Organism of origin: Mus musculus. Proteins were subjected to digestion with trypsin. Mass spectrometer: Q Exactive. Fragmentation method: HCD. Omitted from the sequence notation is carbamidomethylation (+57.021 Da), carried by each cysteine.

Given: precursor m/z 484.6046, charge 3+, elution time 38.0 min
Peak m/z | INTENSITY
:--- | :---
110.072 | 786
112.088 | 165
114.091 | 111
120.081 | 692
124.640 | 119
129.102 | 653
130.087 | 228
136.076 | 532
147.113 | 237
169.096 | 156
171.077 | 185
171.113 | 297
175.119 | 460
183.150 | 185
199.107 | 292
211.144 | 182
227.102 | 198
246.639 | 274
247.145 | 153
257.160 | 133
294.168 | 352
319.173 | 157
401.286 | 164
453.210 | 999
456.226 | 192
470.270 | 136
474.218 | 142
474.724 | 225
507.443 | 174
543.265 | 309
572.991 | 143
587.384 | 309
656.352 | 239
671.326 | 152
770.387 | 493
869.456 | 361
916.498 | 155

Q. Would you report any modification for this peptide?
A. Negative.

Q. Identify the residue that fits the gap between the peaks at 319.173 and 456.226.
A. A gap of 137.053 fits histidine (H), residue mass 137.059.

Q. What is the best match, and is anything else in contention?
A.
1. LPTSALVNLSHGSR - secure

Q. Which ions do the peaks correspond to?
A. 110.072 = immonium H, 112.088 = immonium R-NH3, 175.119 = y_1, 183.150 = a_2, 211.144 = b_2, 319.173 = y_3, 456.226 = y_4, 470.270 = b_5, 543.265 = y_5, 656.352 = y_6, 770.387 = y_7, 869.456 = y_8